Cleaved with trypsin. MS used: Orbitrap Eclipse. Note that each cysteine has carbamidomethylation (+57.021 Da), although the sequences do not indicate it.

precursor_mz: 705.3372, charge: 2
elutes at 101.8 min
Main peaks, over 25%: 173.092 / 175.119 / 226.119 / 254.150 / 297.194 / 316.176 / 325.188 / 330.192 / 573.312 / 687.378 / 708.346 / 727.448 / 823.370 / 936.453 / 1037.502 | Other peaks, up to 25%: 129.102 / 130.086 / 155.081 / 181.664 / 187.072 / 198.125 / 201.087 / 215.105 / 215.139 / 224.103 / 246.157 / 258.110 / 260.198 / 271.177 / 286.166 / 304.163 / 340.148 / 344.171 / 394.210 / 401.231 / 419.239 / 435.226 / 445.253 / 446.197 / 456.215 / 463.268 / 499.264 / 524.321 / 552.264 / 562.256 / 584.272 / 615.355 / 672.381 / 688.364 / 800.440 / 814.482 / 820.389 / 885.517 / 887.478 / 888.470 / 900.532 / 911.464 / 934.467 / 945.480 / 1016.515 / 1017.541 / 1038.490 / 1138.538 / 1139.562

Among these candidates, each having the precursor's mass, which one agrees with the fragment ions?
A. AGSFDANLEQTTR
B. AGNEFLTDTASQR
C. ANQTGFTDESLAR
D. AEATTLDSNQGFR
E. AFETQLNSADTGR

Answer: D

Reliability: firm
Peak labels: a2 at 173.092; y1 at 175.119; b2 at 201.087; y6 at 708.346; y7 at 823.370; y8 at 936.453; y9 at 1037.502; y10 at 1138.538